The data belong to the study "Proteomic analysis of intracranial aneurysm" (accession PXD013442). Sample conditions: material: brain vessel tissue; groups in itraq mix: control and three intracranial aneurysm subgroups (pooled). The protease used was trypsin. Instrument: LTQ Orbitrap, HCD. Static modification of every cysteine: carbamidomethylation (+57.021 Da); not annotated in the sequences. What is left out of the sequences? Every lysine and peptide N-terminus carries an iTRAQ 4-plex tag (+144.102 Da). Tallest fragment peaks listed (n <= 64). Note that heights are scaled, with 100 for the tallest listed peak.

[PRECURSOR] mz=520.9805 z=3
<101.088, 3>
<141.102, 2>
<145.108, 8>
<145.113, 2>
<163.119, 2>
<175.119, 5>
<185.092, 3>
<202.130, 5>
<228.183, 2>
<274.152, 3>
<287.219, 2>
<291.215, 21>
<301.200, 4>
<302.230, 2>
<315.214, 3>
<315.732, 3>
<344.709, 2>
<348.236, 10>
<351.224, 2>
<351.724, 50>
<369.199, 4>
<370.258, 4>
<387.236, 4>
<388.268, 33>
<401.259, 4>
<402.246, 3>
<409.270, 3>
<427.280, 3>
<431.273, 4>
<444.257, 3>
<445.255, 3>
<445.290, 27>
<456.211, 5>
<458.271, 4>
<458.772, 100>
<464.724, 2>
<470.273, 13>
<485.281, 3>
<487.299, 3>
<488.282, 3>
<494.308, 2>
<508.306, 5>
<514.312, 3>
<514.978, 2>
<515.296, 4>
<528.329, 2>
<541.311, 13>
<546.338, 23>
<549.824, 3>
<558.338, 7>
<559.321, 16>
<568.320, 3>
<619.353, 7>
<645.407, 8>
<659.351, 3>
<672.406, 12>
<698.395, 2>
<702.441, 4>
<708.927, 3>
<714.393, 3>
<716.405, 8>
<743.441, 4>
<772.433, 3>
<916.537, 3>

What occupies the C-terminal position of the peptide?
Residue: lysine (K).

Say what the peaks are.
145.11 tag ion
291.22 y(1)
351.72 b(4)++
370.26 y(2)-H2O
388.27 y(2)
401.26 b(5)++
427.28 y(3)-H2O
445.26 int(KGD)
445.29 y(3)
458.77 b(6)++
508.31 b(7)++
514.98 prec-H2O+++
528.33 y(4)-H2O
546.34 y(4)
549.82 b(8)-H2O++
645.41 y(5)
702.44 b(4)
916.54 b(6)

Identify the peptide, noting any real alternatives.
IKGDVDVTGPK
Confidence: 0.99